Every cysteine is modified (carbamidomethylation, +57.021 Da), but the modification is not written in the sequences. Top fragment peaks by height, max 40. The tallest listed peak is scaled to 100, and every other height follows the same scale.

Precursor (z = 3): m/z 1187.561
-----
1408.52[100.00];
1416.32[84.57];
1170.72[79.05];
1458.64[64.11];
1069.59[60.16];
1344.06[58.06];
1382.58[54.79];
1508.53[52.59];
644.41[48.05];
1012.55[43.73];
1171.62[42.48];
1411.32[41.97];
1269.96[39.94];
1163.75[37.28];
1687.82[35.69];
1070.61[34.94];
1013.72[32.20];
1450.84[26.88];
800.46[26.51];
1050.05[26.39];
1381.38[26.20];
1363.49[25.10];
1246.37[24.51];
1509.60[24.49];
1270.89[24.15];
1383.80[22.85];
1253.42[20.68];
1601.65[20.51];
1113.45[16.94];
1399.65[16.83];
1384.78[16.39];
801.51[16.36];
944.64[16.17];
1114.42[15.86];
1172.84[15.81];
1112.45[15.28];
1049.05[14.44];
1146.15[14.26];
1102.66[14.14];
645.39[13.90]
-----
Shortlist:
  SVGDGETVEFDVVEGEKGAEAAN[Deamidated]VTGPDGVPVEGSR (35%)
Neutral mass: 3559.661 Da
Peak annotations:
* 644.41 = y6
* 645.39 = y6 isotope
* 800.46 = y8
* 801.51 = y8 isotope
* 944.64 = b19-H2O(2+)
* 1012.55 = y10
* 1013.72 = y10 isotope
* 1069.59 = y11
* 1070.61 = y11 isotope
* 1163.75 = y24(2+)
* 1170.72 = y12
* 1171.62 = y12 isotope
* 1344.06 = y27(2+)
* 1381.38 = b28(2+)
* 1384.78 = y14
* 1399.65 = y28-H2O(2+)
* 1408.52 = y28(2+)
* 1458.64 = y29(2+)
* 1601.65 = y32(2+)
* 1687.82 = y34(2+)

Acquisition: Sample species: Mus musculus. The proteins were cleaved with trypsin. Acquisition details: instrument LTQ Orbitrap Elite, fragmentation CID. Fragment m/z values are accurate only to about 0.5.